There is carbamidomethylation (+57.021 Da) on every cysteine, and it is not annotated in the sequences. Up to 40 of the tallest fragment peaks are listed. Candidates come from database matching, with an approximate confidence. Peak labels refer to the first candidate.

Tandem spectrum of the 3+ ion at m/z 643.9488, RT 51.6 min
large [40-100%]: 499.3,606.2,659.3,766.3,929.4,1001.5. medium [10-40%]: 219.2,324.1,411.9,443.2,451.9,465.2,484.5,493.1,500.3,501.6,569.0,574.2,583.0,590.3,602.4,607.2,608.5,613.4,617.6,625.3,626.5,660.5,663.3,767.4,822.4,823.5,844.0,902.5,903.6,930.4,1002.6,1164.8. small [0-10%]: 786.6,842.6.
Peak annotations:
y4: 493.1
y5 +P(ox): 606.2
y6 +C: 766.3
y7 +Y: 929.4
y7++: 465.2
y13++: 842.6
b7: 902.5
b7++: 451.9
b8 +V: 1001.5
b8++: 501.6
b9++ +Y: 583.0
b10++ +C: 663.3
a2: 219.2
y5 isotope: 607.2
y6 isotope: 767.4
b7 isotope: 903.6
y7 isotope: 930.4
b8 isotope: 1002.6
Call: FVFHNEQVYCP(ox)DCAK - tentative
Neutral mass: 1928.825 Da

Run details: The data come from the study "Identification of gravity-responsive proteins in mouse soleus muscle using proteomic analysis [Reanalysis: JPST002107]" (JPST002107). This one is from Mus musculus. Sample conditions: strain: C57BL/6J; material: soleus muscle; treatment: spaceflight. Digestion of the proteins employed trypsin. Recorded on LTQ Orbitrap Elite. Low-resolution MS/MS; allow 0.5 m/z on fragment masses.